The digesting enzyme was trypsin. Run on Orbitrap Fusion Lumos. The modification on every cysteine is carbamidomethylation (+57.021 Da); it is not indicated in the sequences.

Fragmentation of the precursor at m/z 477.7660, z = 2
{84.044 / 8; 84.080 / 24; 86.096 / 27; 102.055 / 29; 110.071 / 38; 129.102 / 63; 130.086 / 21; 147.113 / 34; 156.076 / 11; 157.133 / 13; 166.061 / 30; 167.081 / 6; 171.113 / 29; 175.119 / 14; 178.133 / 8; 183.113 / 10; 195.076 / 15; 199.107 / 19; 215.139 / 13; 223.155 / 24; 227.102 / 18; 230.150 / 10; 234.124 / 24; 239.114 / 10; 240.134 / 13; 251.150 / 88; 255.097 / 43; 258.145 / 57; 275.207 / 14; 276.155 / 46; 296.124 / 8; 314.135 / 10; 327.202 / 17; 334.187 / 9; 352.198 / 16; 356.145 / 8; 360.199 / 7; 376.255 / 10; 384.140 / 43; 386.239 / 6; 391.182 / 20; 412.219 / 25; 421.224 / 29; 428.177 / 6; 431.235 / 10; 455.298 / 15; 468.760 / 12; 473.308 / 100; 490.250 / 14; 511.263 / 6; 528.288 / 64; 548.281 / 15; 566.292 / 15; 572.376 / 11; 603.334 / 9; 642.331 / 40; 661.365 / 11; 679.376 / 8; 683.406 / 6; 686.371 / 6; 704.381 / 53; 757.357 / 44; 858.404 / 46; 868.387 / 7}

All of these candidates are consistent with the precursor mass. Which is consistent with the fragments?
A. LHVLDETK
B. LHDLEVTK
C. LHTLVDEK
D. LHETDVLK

LHTLVDEK, choice C. Count of matched b and y ions: 4 for A, 5 for B, 10 for C and 4 for D.

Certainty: almost certain, 99%
Fragment ions: 251.150 is b2; 129.102 is y1-H2O; 258.145 is y2-H2O; 704.381 is y6; 276.155 is y2; 110.071 is immonium H; 147.113 is y1; 421.224 is y7^2; 102.055 is immonium E; 86.096 is immonium L/I; 412.219 is y7-H2O^2; 84.080 is immonium K-NH3; 223.155 is a2; 130.086 is y1-NH3; 391.182 is y3; 352.198 is b3; 490.250 is y4; 468.760 is precursor-H2O^2; 661.365 is b6-H2O; 334.187 is b3-H2O; 603.334 is y5; 679.376 is b6; 84.044 is immonium E-H2O; 686.371 is y6-H2O